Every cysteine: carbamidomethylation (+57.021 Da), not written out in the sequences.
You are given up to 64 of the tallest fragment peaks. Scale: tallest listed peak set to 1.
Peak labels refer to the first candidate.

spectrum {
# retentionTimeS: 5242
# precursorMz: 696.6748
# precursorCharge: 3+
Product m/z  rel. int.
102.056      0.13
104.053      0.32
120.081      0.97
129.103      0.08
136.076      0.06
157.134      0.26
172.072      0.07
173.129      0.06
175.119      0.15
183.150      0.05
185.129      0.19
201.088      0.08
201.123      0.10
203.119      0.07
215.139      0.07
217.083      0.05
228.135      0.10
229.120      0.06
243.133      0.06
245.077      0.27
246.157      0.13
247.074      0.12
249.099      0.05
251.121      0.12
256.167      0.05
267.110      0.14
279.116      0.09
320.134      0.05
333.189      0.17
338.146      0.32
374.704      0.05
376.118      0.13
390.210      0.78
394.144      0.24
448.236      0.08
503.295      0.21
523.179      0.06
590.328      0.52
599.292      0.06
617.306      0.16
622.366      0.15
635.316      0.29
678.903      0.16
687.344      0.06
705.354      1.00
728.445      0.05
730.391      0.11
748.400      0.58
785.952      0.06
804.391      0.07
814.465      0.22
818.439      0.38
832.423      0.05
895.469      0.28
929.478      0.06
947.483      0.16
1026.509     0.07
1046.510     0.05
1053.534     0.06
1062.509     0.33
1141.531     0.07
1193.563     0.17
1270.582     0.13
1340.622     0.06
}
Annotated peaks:
175.119: y1
246.157: y2
333.189: y3
390.210: y4
503.295: y5
590.328: y6
705.354: y7
818.439: y8
947.483: y9
1062.509: y10
1340.622: y12
267.110: b2
338.146: b3
635.316: b6
748.400: b7
374.704: b7++
895.469: b8
448.236: b8++
1026.509: b9
1141.531: b10
1270.582: b11
687.344: y7-H2O
929.478: y9-H2O
249.099: b2-H2O
320.134: b3-H2O
617.306: b6-H2O
730.391: b7-H2O
102.056: a1
173.129: int SI-CO
201.123: int SI
215.139: int EI-CO
217.083: int DE-CO
229.120: int ID
243.133: int EI
245.077: int DE
247.074: int MD
251.121: int FM-CO
279.116: int FM
376.118: int MDE
394.144: int FMD
104.053: imm(M)
120.081: imm(F)
Likeliest peptide: EHAPSIIFMDEIDSIGSAR
Conf.: 99%
Not ruled out: none in contention
Elemental formula: C90H142N24O31S; Precursor error: +1.5 ppm; Explained intensity: 81%; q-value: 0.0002; Order not fixed by the main ion series: E1-H2, P4-I6

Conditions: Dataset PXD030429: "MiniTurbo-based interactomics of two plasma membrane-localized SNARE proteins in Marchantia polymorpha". Organism(s): Marchantia polymorpha. The digesting enzyme was trypsin. For these measurements the instrument was Q Exactive and fragmentation was done by HCD.